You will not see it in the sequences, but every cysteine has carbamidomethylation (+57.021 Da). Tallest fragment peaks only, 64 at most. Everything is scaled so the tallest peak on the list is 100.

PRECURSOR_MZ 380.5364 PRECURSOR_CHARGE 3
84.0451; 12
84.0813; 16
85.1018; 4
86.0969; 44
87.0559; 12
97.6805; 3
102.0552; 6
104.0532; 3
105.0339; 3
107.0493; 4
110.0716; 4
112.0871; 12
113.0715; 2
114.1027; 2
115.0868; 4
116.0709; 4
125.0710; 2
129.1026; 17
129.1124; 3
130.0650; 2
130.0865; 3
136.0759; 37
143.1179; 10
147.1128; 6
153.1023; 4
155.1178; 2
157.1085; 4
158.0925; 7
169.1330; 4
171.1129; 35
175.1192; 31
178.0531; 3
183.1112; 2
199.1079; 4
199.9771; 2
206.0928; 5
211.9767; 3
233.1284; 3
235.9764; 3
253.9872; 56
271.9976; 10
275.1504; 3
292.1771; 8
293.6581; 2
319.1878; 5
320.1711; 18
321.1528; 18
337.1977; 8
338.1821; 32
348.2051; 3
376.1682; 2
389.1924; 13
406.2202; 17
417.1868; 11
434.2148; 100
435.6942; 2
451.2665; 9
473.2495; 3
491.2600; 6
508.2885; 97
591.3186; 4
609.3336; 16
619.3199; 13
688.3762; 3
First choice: RYNPTGLYR
Confidence in the match: 99%
Alternatives: none close
Mods: none
Elemental formula: C51H78N16O14
Calculated monoisotopic mass: 1138.5883 Da
Intensity explained: 68%
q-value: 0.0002
Source protein: Uncharacterized protein (LtaPh_2719700, A0A640KKQ5)
Observed mass: 1138.587 Da
Annotation:
y1 175.1192
y2 338.1821
y3 451.2665
y4 508.2885
y5 609.3336
b2 320.1711
b3 434.2148
y1-H2O 157.1085
y1-NH3 158.0925
y2-NH3 321.1528
y4-NH3 491.2600
y6-H2O 688.3762
b3-NH3 417.1868
a1 129.1124
a2 292.1771
a3 406.2202
int GL-CO 143.1179
int GL 171.1129
int PT 199.1079
Imm-L/I 86.0969
Imm-N 87.0559
Imm-R-NH3 112.0871
Imm-Y 136.0759

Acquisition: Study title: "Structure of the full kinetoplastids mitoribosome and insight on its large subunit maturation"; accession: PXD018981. Organisms in this study: Leishmania tarentolae and Trypanosoma cruzi cruzi. Proteins were subjected to digestion with trypsin. What were the spectra measured on? Q Exactive.